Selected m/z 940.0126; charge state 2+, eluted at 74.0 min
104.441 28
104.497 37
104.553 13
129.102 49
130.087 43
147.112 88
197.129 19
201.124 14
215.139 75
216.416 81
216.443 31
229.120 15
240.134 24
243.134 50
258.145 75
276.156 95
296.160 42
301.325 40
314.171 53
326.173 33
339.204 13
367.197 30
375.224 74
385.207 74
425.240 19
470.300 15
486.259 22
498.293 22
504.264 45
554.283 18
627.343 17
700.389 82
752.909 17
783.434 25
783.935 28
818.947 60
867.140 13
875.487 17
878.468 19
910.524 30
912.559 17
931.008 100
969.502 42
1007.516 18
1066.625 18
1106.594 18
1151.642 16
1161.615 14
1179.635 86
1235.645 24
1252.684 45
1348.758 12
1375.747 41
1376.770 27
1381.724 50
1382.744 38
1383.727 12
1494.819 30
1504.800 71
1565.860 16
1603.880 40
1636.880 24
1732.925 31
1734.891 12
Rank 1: EIAALEGERPLPVEVEK, 0.99
Modifications: none | Matched intensity: 81% | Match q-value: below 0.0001 | Protein's organism: Mus musculus | Stretches of unproven order: G7-E8, P10-L11, P12-V13
Annotation:
m/z 147.112: y1
m/z 276.156: y2
m/z 375.224: y3
m/z 504.264: y4
m/z 700.389: y6
m/z 910.524: y8
m/z 1066.625: y9
m/z 1252.684: y11
m/z 1381.724: y12
m/z 1494.819: y13
m/z 1565.860: y14
m/z 783.434: y14^2
m/z 1636.880: y15
m/z 818.947: y15^2
m/z 875.487: y16^2
m/z 243.134: b2
m/z 314.171: b3
m/z 385.207: b4
m/z 498.293: b5
m/z 627.343: b6
m/z 969.502: b9
m/z 1179.635: b11
m/z 1375.747: b13
m/z 1504.800: b14
m/z 752.909: b14^2
m/z 1603.880: b15
m/z 1732.925: b16
m/z 129.102: y1-H2O
m/z 130.087: y1-NH3
m/z 258.145: y2-H2O
m/z 486.259: y4-H2O
m/z 1235.645: y11-NH3
m/z 296.160: b3-H2O
m/z 367.197: b4-H2O
m/z 1161.615: b11-H2O
m/z 215.139: a2
m/z 470.300: a5
m/z 1151.642: a11
m/z 931.008: prec-H2O^2
m/z 197.129: int(PV)
m/z 201.124: int(VE-CO)
m/z 229.120: int(VE)
m/z 326.173: int(PVE)
m/z 425.240: int(PVEV)
m/z 554.283: int(PVEVE)
m/z 783.935: y14^2 isotope

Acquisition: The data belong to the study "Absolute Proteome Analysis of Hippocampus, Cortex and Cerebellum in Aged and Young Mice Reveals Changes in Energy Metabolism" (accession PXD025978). This one is from Mus musculus. Sample details: strain: C57BL/10J; extract: SDS lysate, MED FASP LysC and trypsin digest. Enzyme: trypsin. Fragmentation was carried out by HCD, with Q Exactive HF as the instrument.